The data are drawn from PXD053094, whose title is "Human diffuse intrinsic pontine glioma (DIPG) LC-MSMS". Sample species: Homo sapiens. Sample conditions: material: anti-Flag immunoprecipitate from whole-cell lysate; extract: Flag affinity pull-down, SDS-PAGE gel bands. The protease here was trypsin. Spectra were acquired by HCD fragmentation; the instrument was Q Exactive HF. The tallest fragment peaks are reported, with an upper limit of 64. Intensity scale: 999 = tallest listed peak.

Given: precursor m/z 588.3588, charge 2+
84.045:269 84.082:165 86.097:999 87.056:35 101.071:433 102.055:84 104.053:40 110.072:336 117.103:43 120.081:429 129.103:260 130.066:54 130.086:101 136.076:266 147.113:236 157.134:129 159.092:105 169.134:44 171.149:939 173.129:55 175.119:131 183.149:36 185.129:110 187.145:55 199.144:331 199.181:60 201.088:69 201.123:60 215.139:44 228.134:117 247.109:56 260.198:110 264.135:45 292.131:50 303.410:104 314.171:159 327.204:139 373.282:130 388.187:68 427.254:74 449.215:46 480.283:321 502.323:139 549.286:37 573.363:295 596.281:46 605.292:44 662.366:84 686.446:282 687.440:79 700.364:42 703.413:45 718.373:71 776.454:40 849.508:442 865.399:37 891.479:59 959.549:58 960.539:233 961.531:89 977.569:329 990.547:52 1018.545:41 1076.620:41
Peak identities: 86.097 is L/I immonium, 171.149 is a2+, 849.508 is y7+, 101.071 is Q immonium, 199.144 is b2+, 977.569 is y8+, 480.283 is y8-H2O++, 573.363 is y5+, 686.446 is y6+, 84.045 is E-H2O immonium, 136.076 is Y immonium, 129.103 is y1-H2O+, 147.113 is y1+, 960.539 is y8-NH3+, 84.082 is K-NH3 immonium, 314.171 is int. LAE, 502.323 is y4+, 327.204 is b3+, 373.282 is y3+, 157.134 is int. LA-CO, 228.134 is int. VQ, 185.129 is int. LA, 260.198 is y2+, 130.086 is y1-NH3+, 102.055 is E immonium, 427.254 is int. LAEL, 201.088 is int. AE, 959.549 is y8-H2O+, 292.131 is int. QY, 264.135 is int. QY-CO
Call: VVQYLAELLK
Confidence: very high
Close rivals: none in contention
Modifications: none
Chemical formula: C56H94N12O15
Theoretical neutral mass: 1174.6962 Da
Precursor error: +5.9 ppm
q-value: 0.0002
Protein: Guanine nucleotide exchange protein SMCR8 (SMCR8, Q8TEV9)
Residues: 901-910
Observed mass: 1174.703 Da